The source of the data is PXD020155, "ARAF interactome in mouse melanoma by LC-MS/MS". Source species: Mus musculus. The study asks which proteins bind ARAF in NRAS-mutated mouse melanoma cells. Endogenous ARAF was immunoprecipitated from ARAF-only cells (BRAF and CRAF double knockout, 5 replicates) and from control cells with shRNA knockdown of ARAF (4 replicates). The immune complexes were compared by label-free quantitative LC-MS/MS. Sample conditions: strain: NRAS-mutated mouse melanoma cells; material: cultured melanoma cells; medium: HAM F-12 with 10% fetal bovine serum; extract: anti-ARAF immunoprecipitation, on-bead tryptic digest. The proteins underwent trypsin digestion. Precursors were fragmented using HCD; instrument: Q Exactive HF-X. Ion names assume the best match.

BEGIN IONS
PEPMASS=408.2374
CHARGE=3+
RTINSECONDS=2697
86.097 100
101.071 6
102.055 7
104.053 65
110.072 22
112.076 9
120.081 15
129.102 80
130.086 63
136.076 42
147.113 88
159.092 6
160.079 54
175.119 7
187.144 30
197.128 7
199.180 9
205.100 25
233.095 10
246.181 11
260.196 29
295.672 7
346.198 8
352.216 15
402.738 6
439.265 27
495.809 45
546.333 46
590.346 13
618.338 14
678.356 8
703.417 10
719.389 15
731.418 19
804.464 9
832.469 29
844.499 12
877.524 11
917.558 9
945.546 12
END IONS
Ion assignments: imm(L/I) (86.10) | y1 (147.11) | y1-H2O (129.10) | imm(M) (104.05) | y1-NH3 (130.09) | y9^2 (546.33) | y8^2 (495.81) | imm(Y) (136.08) | y3^2 (187.14) | y2 (260.20) | y7^2 (439.27) | a2 (205.10) | y7 (877.52) | b2 (233.10) | imm(Q) (101.07)
Best hit: MTIGRQYLLK - 99%
Modifications: none
Calculated mass: 1221.6904 Da
Matched intensity: 67%
Bonds covered: 6 of 9
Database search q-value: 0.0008
Protein's organism: Mus musculus
Stretches of unproven order: G4-Y7